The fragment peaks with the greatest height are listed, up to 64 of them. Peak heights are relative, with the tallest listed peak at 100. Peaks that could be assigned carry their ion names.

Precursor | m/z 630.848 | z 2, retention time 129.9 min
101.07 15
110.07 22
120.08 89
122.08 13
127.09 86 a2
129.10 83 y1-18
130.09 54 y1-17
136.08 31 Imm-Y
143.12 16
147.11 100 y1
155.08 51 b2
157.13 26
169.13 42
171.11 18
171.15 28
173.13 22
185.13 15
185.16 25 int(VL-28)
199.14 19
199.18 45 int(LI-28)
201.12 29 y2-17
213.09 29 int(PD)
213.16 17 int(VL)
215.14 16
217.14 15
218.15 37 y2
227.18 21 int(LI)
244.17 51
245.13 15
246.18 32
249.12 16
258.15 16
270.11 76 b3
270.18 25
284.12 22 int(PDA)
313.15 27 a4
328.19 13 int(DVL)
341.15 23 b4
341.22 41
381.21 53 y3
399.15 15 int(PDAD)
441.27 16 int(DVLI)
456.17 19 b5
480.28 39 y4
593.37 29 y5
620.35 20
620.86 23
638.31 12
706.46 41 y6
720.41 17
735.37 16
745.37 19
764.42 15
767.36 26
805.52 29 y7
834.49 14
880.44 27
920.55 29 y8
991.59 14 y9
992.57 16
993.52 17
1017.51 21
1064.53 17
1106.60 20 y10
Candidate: GPDADVLIVYAK
Assignment confidence: almost certain, 99%
Modified residues: none
Elemental formula: C58H93N13O18
Calculated monoisotopic mass: 1259.6762 Da
Intensity explained: 57%
Bonds covered: 10 of 11
Order not fixed by the main ion series: G1-P2

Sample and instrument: The sample analysed here came from Homo sapiens. Conditions of this sample: method: Q Exactive, LC-MS/MS. Precursor fragmentation: HCD.